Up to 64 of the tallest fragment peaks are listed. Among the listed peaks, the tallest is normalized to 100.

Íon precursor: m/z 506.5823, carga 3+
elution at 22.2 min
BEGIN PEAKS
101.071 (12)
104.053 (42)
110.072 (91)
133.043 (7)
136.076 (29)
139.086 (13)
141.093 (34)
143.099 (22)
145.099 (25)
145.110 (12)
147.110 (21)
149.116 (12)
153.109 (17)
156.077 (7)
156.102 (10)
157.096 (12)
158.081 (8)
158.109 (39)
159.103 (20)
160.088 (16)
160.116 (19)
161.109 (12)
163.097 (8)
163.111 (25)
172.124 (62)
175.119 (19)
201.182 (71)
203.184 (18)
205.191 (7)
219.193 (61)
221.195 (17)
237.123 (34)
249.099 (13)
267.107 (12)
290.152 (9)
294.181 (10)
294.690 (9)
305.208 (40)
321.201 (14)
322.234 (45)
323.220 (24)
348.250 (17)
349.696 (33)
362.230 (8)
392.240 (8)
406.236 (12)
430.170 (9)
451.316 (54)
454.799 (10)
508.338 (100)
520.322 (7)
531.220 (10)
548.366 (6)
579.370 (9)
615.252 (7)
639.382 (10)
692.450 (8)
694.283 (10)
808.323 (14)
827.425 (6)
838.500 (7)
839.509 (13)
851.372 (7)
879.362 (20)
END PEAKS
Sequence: TYEHYNAMGK[iTRAQ8plex], probability 0.99
Modifications: an iTRAQ 8-plex tag on K10
Theoretical neutral mass: 1516.7287 Da
Error: -2.4 ppm
Explained intensity: 32%
Cleavages seen: 6 of 9
Protein's organism: Penaeus vannamei
Neutral mass: 1516.725 Da
Order not shown by the fragments: T1-H4
Interpreted peaks:
104.053: immonium M
110.072: immonium H
136.076: immonium Y
237.123: a2
430.170: internal YEH
451.316: y1
508.338: y2
531.220: b4
639.382: y3
694.283: b5
808.323: b6
851.372: a7
879.362: b7

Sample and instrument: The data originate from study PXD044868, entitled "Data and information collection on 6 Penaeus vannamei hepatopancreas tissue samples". Taxonomy: Penaeus vannamei. Sample conditions: material: hepatopancreas; treatment: white spot syndrome virus infection; time: 12 h post infection. Proteolytic enzyme: trypsin. Acquisition was done on Q Exactive HF.